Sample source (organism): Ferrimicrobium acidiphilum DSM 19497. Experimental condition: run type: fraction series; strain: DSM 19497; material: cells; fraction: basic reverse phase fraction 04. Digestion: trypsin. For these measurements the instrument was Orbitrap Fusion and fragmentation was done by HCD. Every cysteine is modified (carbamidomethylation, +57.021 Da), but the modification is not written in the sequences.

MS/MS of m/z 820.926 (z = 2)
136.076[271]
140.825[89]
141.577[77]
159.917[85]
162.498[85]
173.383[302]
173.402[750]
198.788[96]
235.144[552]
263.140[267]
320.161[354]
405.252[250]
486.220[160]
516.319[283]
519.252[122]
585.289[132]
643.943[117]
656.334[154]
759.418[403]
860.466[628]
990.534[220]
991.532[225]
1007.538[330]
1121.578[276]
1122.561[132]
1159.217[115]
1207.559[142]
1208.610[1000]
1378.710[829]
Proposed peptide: YVGLSNFTGWQLQK
Reliability: 0.99
PTMs: none
Formula: C77H113N19O21
Intensity explained: 62%
Bond coverage: 8 of 13
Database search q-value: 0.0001
From protein: L-glyceraldehyde 3-phosphate reductase (gpr4, A0A0D8FRD9)
Species: Ferrimicrobium acidiphilum
Observed mass: 1639.837 Da
What each peak is: 1208.61 -> y10 | 1378.71 -> y12 | 860.47 -> y7 | 235.14 -> a2 | 759.42 -> y6 | 320.16 -> b3 | 1007.54 -> y8 | 516.32 -> y4 | 1121.58 -> y9 | 136.08 -> immonium Y | 263.14 -> b2